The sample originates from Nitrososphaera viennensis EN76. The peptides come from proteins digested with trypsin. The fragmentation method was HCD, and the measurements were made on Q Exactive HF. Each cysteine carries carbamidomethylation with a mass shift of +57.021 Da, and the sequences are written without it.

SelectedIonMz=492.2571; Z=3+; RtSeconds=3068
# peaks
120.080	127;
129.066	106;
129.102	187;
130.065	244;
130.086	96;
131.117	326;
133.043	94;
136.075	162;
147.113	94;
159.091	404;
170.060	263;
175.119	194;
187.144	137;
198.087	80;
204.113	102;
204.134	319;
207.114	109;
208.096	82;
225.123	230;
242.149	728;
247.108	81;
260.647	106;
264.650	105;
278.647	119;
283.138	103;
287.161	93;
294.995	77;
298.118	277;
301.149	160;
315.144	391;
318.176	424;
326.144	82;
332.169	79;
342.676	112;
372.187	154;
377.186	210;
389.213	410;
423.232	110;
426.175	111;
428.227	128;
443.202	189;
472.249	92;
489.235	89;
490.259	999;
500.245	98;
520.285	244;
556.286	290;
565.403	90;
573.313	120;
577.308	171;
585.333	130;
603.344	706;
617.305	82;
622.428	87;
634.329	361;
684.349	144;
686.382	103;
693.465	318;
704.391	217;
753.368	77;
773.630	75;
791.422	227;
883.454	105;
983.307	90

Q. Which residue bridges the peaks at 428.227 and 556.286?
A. The two peaks differ by 128.059; this matches glutamine (Q), residue mass 128.059.

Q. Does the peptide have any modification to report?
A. No, nothing to report.

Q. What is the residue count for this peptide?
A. Number of residues: 13.

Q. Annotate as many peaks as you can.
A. 129.102 y1-H2O+; 130.086 y1-NH3+; 147.113 y1+; 159.091 imm W; 204.134 y2+; 225.123 b2-NH3+; 242.149 b2+; 301.149 y3-NH3+; 315.144 int. QW; 318.176 y3+; 372.187 y4-NH3+; 389.213 y4+; 428.227 b3+; 443.202 int. QWQ; 472.249 y5-H2O+; 490.259 y5+; 556.286 b4+; 585.333 y6-H2O+; 603.344 y6+; 684.349 b5+; 686.382 y7-H2O+; 704.391 y7+; 753.368 b6-H2O+; 791.422 y8+

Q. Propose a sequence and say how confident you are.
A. LQWQQSTLTANGK
Estimated confidence: 99%
Alternative assignments: nothing close